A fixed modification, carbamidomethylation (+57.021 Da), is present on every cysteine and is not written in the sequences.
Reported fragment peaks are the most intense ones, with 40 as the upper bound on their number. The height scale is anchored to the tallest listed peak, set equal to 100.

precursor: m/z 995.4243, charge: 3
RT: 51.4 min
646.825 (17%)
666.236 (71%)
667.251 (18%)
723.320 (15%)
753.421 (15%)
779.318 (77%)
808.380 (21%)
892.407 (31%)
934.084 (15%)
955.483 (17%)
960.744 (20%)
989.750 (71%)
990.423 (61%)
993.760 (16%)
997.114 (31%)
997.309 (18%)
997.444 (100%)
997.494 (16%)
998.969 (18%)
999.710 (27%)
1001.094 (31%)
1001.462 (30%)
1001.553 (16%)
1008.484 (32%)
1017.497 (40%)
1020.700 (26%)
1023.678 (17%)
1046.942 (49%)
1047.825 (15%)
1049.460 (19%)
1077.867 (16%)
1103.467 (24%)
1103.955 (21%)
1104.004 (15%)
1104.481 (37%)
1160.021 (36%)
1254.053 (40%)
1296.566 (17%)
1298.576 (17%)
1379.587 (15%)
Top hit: NDYSGEILNNCCVMEYHQATGTLSAH, probability 0.60
Measured neutral mass: 2983.251 Da
Peak labels:
- b6, 666.236
- y13²⁺, 723.320
- b7, 779.318
- b8, 892.407
- parent-NH3³⁺, 989.750
- y18²⁺, 1046.942
- y19²⁺, 1103.467
- y20²⁺, 1160.021
- y23²⁺, 1296.566
- b24²⁺, 1379.587

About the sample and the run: The sample under study is from Homo sapiens. Recorded for this sample: material: esophagogastric junction tissue. Protease used: trypsin. Which instrument? autoflex.